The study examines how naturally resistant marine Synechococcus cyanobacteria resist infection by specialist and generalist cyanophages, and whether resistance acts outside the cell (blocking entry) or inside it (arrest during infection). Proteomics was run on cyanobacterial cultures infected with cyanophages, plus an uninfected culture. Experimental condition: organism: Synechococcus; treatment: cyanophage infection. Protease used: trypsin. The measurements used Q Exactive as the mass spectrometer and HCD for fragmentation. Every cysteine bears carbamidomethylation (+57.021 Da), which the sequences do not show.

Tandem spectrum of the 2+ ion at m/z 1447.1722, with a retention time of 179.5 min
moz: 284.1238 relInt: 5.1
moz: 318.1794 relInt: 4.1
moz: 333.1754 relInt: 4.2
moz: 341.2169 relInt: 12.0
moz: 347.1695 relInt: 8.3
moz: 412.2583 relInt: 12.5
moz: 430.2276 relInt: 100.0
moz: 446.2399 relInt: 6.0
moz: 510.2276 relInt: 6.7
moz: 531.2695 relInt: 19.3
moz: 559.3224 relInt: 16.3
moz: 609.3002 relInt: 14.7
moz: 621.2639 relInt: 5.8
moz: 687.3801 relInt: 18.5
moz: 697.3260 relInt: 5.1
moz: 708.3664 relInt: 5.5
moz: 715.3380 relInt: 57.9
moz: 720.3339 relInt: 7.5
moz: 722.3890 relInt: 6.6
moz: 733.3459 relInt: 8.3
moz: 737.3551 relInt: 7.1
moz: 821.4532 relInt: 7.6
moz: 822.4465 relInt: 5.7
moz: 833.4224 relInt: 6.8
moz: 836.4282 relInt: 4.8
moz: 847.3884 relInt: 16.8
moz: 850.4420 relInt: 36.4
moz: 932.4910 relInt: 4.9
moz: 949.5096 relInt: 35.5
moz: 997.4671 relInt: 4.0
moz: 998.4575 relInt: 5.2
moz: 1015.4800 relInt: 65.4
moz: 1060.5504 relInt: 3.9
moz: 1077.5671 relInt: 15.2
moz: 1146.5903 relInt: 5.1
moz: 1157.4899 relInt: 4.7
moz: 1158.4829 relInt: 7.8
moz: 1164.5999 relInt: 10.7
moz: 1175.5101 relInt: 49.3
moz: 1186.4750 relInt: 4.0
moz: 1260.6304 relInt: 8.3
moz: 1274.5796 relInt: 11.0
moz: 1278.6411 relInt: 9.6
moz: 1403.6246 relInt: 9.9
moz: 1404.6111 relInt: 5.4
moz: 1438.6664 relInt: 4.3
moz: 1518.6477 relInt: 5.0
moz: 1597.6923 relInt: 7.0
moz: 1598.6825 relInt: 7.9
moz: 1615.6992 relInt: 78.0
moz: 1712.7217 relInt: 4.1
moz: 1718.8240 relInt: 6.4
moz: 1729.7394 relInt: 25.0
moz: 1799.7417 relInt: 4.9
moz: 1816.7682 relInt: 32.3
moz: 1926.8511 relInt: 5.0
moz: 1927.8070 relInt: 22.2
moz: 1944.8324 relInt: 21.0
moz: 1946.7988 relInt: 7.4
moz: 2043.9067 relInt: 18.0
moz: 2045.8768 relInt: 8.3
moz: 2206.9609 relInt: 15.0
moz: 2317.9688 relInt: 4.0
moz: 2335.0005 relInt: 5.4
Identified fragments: 333.1754 (y3), 430.2276 (y4), 531.2695 (y5), 733.3459 (y6), 847.3884 (y7), 1015.4800 (y9), 1175.5101 (y10), 1274.5796 (y11), 1403.6246 (y12), 1518.6477 (y13), 1615.6992 (y14), 1729.7394 (y15), 1816.7682 (y16), 1944.8324 (y17), 2043.9067 (y18), 2206.9609 (y19), 2335.0005 (y20), 341.2169 (b3), 412.2583 (b4), 559.3224 (b5), 687.3801 (b6), 850.4420 (b7), 949.5096 (b8), 1077.5671 (b9), 1164.5999 (b10), 1278.6411 (b11), 1718.8240 (b15), 715.3380 (y6-H2O), 997.4671 (y9-H2O), 998.4575 (y9-NH3), 1157.4899 (y10-H2O), 1158.4829 (y10-NH3), 1597.6923 (y14-H2O), 1598.6825 (y14-NH3), 1712.7217 (y15-NH3), 1799.7417 (y16-NH3), 1927.8070 (y17-NH3), 833.4224 (b7-NH3), 932.4910 (b8-NH3), 1060.5504 (b9-NH3), 1146.5903 (b10-H2O), 1260.6304 (b11-H2O), 822.4465 (a7), 1438.6664 (parent-NH3++), 284.1238 (internal-PGE), 347.1695 (internal-QAF)
Putative peptide: VLQAFQYVQSNPDEVCPANW(ox)TPGEK
P(correct): 0.90
PTMs: oxidation on W20
Elemental formula: C128H189N33O42S
Monoisotopic mass: 2892.3389 Da
Matched intensity: 88%
Backbone bonds with an ion: 19 of 24